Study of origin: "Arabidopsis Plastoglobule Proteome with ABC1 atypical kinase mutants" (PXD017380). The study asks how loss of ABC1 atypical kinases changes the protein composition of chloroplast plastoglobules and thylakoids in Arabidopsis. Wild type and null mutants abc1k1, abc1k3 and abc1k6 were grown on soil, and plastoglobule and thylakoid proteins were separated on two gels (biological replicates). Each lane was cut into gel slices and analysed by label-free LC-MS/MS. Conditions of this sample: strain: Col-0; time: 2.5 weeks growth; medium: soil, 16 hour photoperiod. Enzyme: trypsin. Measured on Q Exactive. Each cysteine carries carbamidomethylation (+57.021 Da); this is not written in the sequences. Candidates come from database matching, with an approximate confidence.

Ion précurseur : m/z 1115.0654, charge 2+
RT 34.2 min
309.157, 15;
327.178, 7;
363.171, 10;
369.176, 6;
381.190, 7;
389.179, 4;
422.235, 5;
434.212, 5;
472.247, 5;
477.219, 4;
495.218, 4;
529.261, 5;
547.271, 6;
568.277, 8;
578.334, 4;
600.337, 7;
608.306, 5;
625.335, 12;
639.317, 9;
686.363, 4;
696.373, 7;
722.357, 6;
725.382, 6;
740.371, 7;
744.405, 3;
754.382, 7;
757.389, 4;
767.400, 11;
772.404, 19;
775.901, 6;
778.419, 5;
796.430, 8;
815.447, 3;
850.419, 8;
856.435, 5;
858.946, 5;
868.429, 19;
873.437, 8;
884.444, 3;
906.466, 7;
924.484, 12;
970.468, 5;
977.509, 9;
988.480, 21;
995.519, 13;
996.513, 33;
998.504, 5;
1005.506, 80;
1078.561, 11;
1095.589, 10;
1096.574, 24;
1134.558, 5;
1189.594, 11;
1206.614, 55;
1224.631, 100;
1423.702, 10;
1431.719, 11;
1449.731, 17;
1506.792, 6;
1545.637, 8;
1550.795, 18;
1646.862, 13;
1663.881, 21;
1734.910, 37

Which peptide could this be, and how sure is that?
* EVKPAAEAQATQPGATIANFTN, probability 99%

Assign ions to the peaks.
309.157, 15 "?";
327.178, 7 "?";
363.171, 10 "y3-H2O+";
369.176, 6 "internal PAAE";
381.190, 7 "?";
389.179, 4 "?";
422.235, 5 "?";
434.212, 5 "?";
472.247, 5 "?";
477.219, 4 "y4-H2O+";
495.218, 4 "y4+";
529.261, 5 "?";
547.271, 6 "?";
568.277, 8 "internal PAAEAQ";
578.334, 4 "b6-H2O+";
600.337, 7 "?";
608.306, 5 "?";
625.335, 12 "?";
639.317, 9 "?";
686.363, 4 "?";
696.373, 7 "?";
722.357, 6 "?";
725.382, 6 "b7+";
740.371, 7 "?";
744.405, 3 "?";
754.382, 7 "?";
757.389, 4 "?";
767.400, 11 "b16-NH3++";
772.404, 19 "?";
775.901, 6 "b16++";
778.419, 5 "b8-H2O+";
796.430, 8 "b8+";
815.447, 3 "?";
850.419, 8 "?";
856.435, 5 "?";
858.946, 5 "b18-H2O++";
868.429, 19 "?";
873.437, 8 "?";
884.444, 3 "?";
906.466, 7 "b9-H2O+";
924.484, 12 "b9+";
970.468, 5 "?";
977.509, 9 "b10-H2O+";
988.480, 21 "y10-NH3+";
995.519, 13 "b10+";
996.513, 33 "?";
998.504, 5 "b20++";
1005.506, 80 "y10+";
1078.561, 11 "b11-H2O+";
1095.589, 10 "?";
1096.574, 24 "b11+";
1134.558, 5 "?";
1189.594, 11 "?";
1206.614, 55 "b12-H2O+";
1224.631, 100 "b12+";
1423.702, 10 "?";
1431.719, 11 "b15-H2O+";
1449.731, 17 "b15+";
1506.792, 6 "?";
1545.637, 8 "?";
1550.795, 18 "b16+";
1646.862, 13 "b17-NH3+";
1663.881, 21 "b17+";
1734.910, 37 "b18+"

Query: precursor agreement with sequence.
Theoretical m/z = 1115.0609, thus error = +4.0 ppm.